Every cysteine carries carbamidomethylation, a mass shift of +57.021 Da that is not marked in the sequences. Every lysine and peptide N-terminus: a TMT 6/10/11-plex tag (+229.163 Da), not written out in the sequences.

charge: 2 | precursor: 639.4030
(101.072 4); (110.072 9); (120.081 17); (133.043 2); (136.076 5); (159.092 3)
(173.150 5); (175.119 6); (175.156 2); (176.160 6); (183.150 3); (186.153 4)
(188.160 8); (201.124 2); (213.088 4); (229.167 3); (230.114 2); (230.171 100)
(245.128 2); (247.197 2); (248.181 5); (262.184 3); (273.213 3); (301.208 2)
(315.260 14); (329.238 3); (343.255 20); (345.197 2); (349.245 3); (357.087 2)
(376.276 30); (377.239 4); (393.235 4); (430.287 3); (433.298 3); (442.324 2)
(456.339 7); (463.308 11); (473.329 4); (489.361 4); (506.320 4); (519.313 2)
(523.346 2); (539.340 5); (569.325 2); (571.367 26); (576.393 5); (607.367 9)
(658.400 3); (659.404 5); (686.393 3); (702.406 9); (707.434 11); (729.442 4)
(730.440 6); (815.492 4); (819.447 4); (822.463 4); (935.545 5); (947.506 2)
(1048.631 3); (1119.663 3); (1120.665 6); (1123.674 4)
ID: LLDMLSK
P(correct): 99%
Mods: only the fixed ones
Share of listed intensity explained: 54%
Cleavages seen: 6 of 6
Protein: Rabankyrin-5 (Ankfy1, Q810B6)
Position in protein: 1094-1100
Order not shown by the fragments: none
Fragment annotation:
(101.072 4) ?; (110.072 9) ?; (120.081 17) ?; (133.043 2) ?; (136.076 5) ?; (159.092 3) ?
(173.150 5) ?; (175.119 6) ?; (175.156 2) ?; (176.160 6) ?; (183.150 3) ?; (186.153 4) ?
(188.160 8) ?; (201.124 2) ?; (213.088 4) ?; (229.167 3) ?; (230.114 2) ?; (230.171 100) tag ion
(245.128 2) ?; (247.197 2) ?; (248.181 5) ?; (262.184 3) ?; (273.213 3) ?; (301.208 2) ?
(315.260 14) a1; (329.238 3) ?; (343.255 20) b1; (345.197 2) ?; (349.245 3) ?; (357.087 2) ?
(376.276 30) y1; (377.239 4) ?; (393.235 4) ?; (430.287 3) ?; (433.298 3) ?; (442.324 2) ?
(456.339 7) b2; (463.308 11) y2; (473.329 4) ?; (489.361 4) ?; (506.320 4) ?; (519.313 2) ?
(523.346 2) ?; (539.340 5) ?; (569.325 2) ?; (571.367 26) b3; (576.393 5) y3; (607.367 9) ?
(658.400 3) ?; (659.404 5) ?; (686.393 3) ?; (702.406 9) b4; (707.434 11) y4; (729.442 4) ?
(730.440 6) ?; (815.492 4) b5; (819.447 4) ?; (822.463 4) y5; (935.545 5) y6; (947.506 2) ?
(1048.631 3) ?; (1119.663 3) ?; (1120.665 6) ?; (1123.674 4) ?

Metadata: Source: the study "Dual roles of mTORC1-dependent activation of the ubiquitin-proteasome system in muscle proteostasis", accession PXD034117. The sample material stems from Mus musculus. Experimental condition: material: skeletal muscle. Enzyme: trypsin. Mass spectrometer used: Q Exactive HF.